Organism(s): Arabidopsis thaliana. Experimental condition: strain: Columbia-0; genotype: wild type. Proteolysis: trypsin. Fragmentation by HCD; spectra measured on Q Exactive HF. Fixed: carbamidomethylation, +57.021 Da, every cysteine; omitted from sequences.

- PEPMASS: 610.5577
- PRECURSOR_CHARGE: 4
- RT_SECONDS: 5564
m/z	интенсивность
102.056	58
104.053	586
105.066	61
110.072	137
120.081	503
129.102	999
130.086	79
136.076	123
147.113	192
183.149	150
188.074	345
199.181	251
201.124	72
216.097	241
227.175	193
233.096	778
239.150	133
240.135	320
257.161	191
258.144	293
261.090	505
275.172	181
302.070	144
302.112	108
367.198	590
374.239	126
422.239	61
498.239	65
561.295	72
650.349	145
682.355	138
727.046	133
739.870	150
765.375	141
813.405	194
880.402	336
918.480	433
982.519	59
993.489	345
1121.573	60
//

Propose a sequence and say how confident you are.
MESQKPIFDLEKLDDEFVQK, 99%

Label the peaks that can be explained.
- y1, 147.113
- y2, 275.172
- y3, 374.239
- y5, 650.349
- y6, 765.375
- y7, 880.402
- y8, 993.489
- y9, 1121.573
- y9++, 561.295
- y11++, 682.355
- y12++, 739.870
- y13++, 813.405
- y15++, 918.480
- y16++, 982.519
- y18+++, 727.046
- b2, 261.090
- y1-H2O, 129.102
- y1-NH3, 130.086
- y2-H2O, 257.161
- y2-NH3, 258.144
- a2, 233.096
- int. SQ, 216.097
- immonium E, 102.056
- immonium M, 104.053
- immonium F, 120.081

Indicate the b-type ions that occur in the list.
b2.

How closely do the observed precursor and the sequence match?
Referenced to the computed m/z of 610.5583, the error is -0.9 ppm.

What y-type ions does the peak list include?
y1, y2, y3, y5, y6, y7, y8, y9, y11, y12, y13, y15, y16 and y18.